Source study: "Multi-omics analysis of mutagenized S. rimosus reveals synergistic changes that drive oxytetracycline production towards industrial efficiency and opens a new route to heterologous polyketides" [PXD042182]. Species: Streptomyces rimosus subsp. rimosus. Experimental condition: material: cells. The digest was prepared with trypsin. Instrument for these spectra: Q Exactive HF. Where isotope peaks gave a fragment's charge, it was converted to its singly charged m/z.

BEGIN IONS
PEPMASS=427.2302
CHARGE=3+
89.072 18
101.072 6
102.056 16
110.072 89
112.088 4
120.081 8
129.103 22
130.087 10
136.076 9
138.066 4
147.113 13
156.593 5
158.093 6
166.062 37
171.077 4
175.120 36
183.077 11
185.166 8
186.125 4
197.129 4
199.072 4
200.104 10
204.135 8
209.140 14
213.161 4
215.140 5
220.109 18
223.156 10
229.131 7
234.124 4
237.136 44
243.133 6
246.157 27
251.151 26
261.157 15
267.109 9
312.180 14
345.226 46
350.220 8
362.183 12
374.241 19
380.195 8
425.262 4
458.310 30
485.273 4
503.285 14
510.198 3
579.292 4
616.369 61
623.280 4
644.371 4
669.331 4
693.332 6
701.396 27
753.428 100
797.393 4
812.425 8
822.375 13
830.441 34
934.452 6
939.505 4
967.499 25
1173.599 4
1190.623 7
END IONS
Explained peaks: 175.12 is y1+, 246.16 is y2+, 345.23 is y3+, 458.31 is y4+, 644.37 is y6+, 701.40 is y7+, 830.44 is y8+, 967.50 is y9+, 200.10 is b2+, 579.29 is b5+, 693.33 is b7+, 822.38 is b8+, 158.09 is y1-NH3+, 229.13 is y2-NH3+, 812.43 is y8-H2O+, 1190.62 is y11-H2O+, 183.08 is b2-NH3+, 362.18 is internal LHE-H2O, 380.20 is internal LHE, 101.07 is Imm-Q, 102.06 is Imm-E, 110.07 is Imm-H, 112.09 is Imm-R-NH3
Sequences that fit: {"AQLHEGGELVAR": "firm"}
Chemical formula: C54H90N18O18 | Calculated monoisotopic mass: 1278.6680 Da | Precursor error: +0.6 ppm | Backbone bonds with an ion: 10 of 11 | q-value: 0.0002 | From protein: Ribosome maturation factor RimP (rimP, A0ABY3YY23) | Organism: Streptomyces rimosus | Order not fixed by the main ion series: A1-Q2